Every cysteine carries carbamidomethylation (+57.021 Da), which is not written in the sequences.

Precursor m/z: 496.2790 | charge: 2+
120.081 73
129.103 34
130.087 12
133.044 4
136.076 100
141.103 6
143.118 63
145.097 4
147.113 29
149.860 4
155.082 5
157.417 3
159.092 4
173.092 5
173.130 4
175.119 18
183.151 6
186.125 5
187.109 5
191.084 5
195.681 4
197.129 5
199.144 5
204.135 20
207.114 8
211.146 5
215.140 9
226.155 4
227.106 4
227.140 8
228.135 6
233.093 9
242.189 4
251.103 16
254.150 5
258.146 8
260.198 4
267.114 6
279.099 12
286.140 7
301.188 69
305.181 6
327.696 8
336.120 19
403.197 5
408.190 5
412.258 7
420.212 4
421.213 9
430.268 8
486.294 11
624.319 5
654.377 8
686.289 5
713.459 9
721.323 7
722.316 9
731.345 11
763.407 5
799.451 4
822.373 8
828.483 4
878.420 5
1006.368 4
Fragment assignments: no ion series assigned
Best candidate: no peptide assigned
Precursor neutral mass: 990.543 Da

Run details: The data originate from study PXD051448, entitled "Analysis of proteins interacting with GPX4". The sample derives from Homo sapiens. Experimental condition: strain: HEK293T; material: cell lysate; genotype: empty vector; extract: anti-Flag immunoprecipitation. Peptides were generated by digestion with trypsin. Data were collected with HCD fragmentation on LTQ Orbitrap.